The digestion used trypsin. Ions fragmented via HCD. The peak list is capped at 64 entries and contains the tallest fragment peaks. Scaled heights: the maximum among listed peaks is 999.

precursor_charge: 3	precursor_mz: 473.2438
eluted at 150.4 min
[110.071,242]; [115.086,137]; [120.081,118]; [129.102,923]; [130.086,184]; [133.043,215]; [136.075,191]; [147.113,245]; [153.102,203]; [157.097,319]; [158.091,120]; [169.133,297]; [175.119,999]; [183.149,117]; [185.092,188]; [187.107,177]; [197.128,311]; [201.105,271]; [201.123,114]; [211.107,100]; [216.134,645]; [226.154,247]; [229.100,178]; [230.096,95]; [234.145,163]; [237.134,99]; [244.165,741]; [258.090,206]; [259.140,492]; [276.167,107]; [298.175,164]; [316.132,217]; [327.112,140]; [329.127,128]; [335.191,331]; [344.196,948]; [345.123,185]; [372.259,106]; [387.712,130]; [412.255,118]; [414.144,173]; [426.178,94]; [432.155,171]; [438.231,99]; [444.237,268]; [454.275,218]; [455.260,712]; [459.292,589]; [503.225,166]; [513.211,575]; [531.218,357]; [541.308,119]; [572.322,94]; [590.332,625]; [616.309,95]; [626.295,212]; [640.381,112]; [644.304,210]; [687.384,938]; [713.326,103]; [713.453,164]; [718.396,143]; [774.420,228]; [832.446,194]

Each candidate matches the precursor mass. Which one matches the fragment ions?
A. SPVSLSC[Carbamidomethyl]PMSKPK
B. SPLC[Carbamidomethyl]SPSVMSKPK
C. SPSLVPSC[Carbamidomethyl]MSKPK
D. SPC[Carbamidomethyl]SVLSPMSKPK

(D)

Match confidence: 98%
Ions assigned: 129.102: y1-H2O; 130.086: y1-NH3; 133.043: imm. C(cam); 147.113: y1; 157.097: a2; 185.092: b2; 187.107: int. SV; 201.105: int. PM-CO; 201.123: int. LS; 216.134: int. SK; 226.154: y2-H2O; 229.100: int. PM; 230.096: int. PC[Carbamidomethyl]-CO; 244.165: y2; 258.090: int. PC[Carbamidomethyl]; 298.175: int. LSP; 316.132: int. SPM; 327.112: b3-H2O; 335.191: y6-H2O²⁺; 344.196: y6²⁺; 345.123: b3; 372.259: y3; 387.712: y7²⁺; 414.144: b4-H2O; 432.155: b4; 459.292: y4; 503.225: a5; 513.211: b5-H2O; 531.218: b5; 572.322: y5-H2O; 590.332: y5; 616.309: a6; 626.295: b6-H2O; 644.304: b6; 687.384: y6; 713.326: b7-H2O; 774.420: y7